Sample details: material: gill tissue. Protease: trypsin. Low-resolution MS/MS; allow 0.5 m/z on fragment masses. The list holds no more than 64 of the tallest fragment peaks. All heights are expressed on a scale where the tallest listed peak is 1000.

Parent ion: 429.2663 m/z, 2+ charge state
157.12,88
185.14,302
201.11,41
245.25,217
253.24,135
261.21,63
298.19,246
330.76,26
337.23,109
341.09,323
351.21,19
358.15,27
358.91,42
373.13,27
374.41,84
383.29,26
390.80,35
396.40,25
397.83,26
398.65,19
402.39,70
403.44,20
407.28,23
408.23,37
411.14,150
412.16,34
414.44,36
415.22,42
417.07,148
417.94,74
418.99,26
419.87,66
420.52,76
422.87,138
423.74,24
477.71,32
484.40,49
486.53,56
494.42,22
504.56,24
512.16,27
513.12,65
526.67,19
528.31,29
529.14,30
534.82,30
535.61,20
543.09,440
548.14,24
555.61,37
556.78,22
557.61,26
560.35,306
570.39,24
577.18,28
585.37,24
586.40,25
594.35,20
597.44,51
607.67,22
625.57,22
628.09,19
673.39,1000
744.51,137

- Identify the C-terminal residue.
  That is lysine (K).

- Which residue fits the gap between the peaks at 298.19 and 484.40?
  They sit 186.21 apart, and that matches tryptophan (W) (residue mass 186.08).

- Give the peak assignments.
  [(261.21, "y3 +GGK"), (374.41, "y4 +I"), (560.35, "y5 +W"), (673.39, "y6 +I"), (337.23, "y6 2+"), (744.51, "y7 +A"), (185.14, "b2 +IA"), (298.19, "b3 +I"), (484.40, "b4 +W"), (597.44, "b5 +I"), (157.12, "a2")]

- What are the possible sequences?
  IAIWIGGK (85%) / IALWIGGK (15%)
The I/L forms fit the peaks equally well.

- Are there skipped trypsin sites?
  Missed sites: 0.

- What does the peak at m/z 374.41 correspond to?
  That's y4 at m/z 374.41, in other words the last 4 residues (IGGK), charge 1+.